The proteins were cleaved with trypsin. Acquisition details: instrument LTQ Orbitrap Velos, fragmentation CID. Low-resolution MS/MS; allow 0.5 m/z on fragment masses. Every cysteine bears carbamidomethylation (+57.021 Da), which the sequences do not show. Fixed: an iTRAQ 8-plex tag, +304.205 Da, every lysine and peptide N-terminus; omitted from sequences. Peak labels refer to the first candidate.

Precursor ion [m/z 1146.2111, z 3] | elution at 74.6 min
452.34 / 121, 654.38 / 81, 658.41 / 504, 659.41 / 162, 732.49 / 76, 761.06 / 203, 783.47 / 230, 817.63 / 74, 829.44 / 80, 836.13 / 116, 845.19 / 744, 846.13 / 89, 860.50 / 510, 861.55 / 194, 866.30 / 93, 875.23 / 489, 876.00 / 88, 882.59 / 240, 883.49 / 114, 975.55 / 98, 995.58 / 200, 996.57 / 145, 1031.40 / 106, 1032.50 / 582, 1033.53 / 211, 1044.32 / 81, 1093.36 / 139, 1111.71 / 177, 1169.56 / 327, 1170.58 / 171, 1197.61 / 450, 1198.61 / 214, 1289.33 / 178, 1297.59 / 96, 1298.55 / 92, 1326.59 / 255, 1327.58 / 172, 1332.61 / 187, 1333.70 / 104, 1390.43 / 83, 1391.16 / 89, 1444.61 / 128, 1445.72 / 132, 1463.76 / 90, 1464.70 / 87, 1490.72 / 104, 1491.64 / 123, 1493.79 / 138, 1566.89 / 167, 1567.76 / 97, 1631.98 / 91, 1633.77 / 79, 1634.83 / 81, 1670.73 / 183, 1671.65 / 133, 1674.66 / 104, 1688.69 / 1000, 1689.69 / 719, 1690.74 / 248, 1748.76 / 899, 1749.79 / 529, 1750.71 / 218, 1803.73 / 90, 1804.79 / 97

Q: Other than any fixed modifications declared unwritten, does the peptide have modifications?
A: Yep: oxidation on W2.

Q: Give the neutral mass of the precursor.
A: Evaluating 3 × (m/z − 1.00728) gives 3435.611 Da.

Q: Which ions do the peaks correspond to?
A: 452.34 b1 | 654.38 b2 | 658.41 y5 | 659.41 y5 M+1 | 732.49 b9++ | 761.06 b10++ | 783.47 b3 | 817.63 b11++ | 836.13 y15-H2O++ | 845.19 y15++ | 860.50 y7 | 861.55 y7 M+1 | 875.23 b12++ | 882.59 b4 | 883.49 b4 M+1 | 975.55 y8 | 995.58 b5 | 996.57 b5 M+1 | 1032.50 y9 | 1033.53 y9 M+1 | 1111.71 y20-H2O++ | 1169.56 y10 | 1170.58 y10 M+1 | 1197.61 b7 | 1198.61 b7 M+1 | 1289.33 b20++ | 1326.59 b8 | 1332.61 y11 | 1333.70 y11 M+1 | 1390.43 b22++ | 1445.72 b9-H2O | 1463.76 b9 | 1464.70 b9 M+1 | 1490.72 y13 | 1631.98 b26++ | 1633.77 b11 | 1634.83 b11 M+1 | 1688.69 y15 | 1689.69 y15 M+1 | 1748.76 b12 | 1749.79 b12 M+1 | 1803.73 y16 | 1804.79 y16 M+1

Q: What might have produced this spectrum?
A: FW[Oxidation]EVISDEHGIDPTGTYHGDSDLQLER [high, 90%]